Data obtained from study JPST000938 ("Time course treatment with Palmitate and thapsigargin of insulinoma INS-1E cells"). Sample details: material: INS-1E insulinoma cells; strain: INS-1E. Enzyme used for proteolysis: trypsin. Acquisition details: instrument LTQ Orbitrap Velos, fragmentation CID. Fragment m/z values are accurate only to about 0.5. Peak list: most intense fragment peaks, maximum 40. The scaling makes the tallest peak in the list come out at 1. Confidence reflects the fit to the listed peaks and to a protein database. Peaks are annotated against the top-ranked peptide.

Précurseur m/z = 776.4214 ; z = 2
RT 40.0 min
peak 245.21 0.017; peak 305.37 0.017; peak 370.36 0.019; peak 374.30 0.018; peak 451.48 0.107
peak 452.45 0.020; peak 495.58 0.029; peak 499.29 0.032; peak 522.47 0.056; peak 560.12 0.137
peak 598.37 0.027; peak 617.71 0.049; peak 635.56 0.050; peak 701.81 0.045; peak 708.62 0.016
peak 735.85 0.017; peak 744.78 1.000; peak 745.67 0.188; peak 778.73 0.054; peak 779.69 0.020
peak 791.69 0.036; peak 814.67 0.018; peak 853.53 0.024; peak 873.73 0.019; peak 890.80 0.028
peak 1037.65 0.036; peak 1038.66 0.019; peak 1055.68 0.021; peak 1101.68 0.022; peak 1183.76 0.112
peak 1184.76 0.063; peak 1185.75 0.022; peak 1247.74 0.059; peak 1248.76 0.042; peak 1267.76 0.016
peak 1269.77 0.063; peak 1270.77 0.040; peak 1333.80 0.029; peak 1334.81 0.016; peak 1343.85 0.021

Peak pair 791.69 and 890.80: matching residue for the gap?
The two peaks differ by 99.11; this matches valine (V), residue mass 99.07.

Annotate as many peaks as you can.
[(451.48, "y1"), (452.45, "y1 13C"), (495.58, "y6^2"), (522.47, "y2"), (560.12, "y7^2"), (635.56, "y3"), (791.69, "y4"), (873.73, "y5-NH3"), (890.80, "y5"), (1101.68, "b9")]

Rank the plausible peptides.
(+42.01)-M(+15.99)EDEVVRIAK(+304.21) (very strong)

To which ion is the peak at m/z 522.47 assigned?
m/z 522.47 = y2; the last 2 residues (AK), charge 1+.

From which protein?
Transcription elongation factor A protein 1 (Tcea1, Q4KLL0, Rattus norvegicus), residues 1 to 10.